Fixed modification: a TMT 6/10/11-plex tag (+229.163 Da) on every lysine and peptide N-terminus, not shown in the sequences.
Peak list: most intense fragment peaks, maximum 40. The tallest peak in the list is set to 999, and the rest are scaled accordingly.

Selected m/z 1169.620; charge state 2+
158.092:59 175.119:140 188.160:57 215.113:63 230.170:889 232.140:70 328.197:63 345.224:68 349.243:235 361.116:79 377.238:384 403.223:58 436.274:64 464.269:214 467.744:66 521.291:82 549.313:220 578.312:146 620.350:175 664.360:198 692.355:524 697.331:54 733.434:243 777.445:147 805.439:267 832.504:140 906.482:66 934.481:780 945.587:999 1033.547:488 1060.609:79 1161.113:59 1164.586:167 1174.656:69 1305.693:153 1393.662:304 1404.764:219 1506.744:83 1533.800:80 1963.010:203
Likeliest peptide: FSGGNLEVMNDLVLAGFLGR
Confidence: high, 99%
Mods: only the fixed ones
Calculated monoisotopic mass: 2337.2354 Da
Backbone bonds with an ion: 18 of 19
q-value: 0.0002
Species: Drosophila melanogaster
Observed mass: 2337.225 Da
Assigned peaks: y9 at 945.59 | whole tag at 230.17 | b7 at 934.48 | b5 at 692.36 | b8 at 1033.55 | b1 at 377.24 | b11 at 1393.66 | b6 at 805.44 | y7 at 733.43 | a1 at 349.24 | y5 at 549.31 | y13 at 1404.76 | b2 at 464.27 | a5 at 664.36 | y6 at 620.35 | b9 at 1164.59 | y12 at 1305.69 | a6 at 777.45 | b4 at 578.31 | y8 at 832.50 | y1 at 175.12 | b12 at 1506.74 | b3 at 521.29 | y14 at 1533.80 | y10 at 1060.61 | MND internal at 361.12 | y2 at 232.14 | y11 at 1174.66 | y3 at 345.22 | a7 at 906.48 | a2 at 436.27 | y2-NH3 at 215.11 | y3-NH3 at 328.20 | y1-NH3 at 158.09 | precursor-NH3++ at 1161.11

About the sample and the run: Sample origin: Drosophila melanogaster. The sample: run type: fraction series; strain: w1118; material: thorax (skeletal muscle), male; mixed conditions: age 1 week and 8 weeks; fraction: 10. The sample was digested using trypsin. Fragmentation was carried out by HCD, with Orbitrap Fusion as the instrument.